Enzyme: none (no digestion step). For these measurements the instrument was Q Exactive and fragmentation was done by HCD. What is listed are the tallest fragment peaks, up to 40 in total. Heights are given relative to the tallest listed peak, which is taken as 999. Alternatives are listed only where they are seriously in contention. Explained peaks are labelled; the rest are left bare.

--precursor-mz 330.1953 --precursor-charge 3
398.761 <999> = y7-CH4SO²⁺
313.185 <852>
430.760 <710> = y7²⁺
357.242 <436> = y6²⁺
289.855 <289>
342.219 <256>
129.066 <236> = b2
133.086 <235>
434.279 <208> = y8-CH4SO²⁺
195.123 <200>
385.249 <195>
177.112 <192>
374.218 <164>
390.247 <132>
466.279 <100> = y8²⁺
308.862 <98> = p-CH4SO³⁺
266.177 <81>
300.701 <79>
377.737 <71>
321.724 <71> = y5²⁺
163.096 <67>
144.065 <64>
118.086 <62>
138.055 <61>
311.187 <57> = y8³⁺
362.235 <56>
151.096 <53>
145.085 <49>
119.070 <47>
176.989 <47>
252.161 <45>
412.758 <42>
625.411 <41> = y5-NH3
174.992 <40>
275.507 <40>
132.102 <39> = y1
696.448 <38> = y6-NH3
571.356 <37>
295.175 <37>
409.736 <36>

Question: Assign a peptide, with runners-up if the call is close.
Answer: GAM[Oxidation]AVRRVL (prob. 0.99)